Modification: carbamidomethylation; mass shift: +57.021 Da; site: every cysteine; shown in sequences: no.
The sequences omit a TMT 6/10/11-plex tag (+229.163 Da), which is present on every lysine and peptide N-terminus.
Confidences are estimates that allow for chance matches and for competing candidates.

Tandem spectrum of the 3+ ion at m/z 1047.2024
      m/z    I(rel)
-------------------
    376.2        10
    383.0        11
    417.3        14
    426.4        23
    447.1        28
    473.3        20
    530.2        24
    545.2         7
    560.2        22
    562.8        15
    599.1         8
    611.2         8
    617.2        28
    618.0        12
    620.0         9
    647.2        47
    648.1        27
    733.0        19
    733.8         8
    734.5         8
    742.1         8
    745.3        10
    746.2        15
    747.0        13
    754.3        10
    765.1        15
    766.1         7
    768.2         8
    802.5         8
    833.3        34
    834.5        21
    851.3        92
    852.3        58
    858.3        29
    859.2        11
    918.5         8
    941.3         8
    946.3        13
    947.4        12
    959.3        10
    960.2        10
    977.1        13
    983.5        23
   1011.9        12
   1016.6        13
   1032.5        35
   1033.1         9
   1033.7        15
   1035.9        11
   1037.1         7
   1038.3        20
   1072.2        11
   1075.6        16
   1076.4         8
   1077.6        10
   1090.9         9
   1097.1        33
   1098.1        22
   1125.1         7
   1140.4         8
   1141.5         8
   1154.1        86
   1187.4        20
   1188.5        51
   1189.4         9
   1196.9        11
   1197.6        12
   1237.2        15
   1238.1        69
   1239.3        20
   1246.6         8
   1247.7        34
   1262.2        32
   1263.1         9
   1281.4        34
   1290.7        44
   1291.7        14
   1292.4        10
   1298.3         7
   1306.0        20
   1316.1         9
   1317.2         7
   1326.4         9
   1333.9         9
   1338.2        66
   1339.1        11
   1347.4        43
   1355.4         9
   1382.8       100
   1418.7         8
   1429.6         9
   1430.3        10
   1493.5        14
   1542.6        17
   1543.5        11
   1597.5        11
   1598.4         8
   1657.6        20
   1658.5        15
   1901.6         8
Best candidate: NSNSLLTLDELIDQDDCIPHSGPK (99%)
Modifications: only the fixed ones
Elemental formula: C128[13C]8H221N33[15N]2O47S
Precursor mass error: -1.8 ppm
Explained intensity: 36%
Cleavages seen: 16 of 23
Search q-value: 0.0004
Order taken from the database: N1-S2, S4-L5, L8-D9, E10-L11, Q14-D16, C17-I18
Explained peaks:
m/z 376.2: y1
m/z 426.4: y6++
m/z 473.3: y2
m/z 530.2: y3
m/z 545.2: b3
m/z 562.8: y8++
m/z 599.1: y4-H2O
m/z 617.2: y4
m/z 618.0: y4 13C
m/z 742.1: y11++
m/z 745.3: b5
m/z 754.3: y5
m/z 851.3: y6
m/z 852.3: y6 13C
m/z 858.3: b6
m/z 859.2: b6 13C
m/z 941.3: b7-H2O
m/z 959.3: b7
m/z 977.1: y15++
m/z 1090.9: y17++
m/z 1141.5: y18++
m/z 1187.4: b9
m/z 1262.2: b20++
m/z 1298.3: y21++
m/z 1306.0: b21++
m/z 1333.9: b22++
m/z 1355.4: y22++
m/z 1382.8: b23++
m/z 1429.6: b11
m/z 1542.6: b12
m/z 1543.5: b12 13C
m/z 1597.5: y12
m/z 1598.4: y12 13C
m/z 1657.6: b13
m/z 1658.5: b13 13C

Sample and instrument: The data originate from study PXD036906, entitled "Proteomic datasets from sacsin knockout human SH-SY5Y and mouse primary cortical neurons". Source species: Mus musculus. For digestion, trypsin was used. The peptide ions were fragmented by CID. MS2 resolution: low (0.5 m/z tolerance).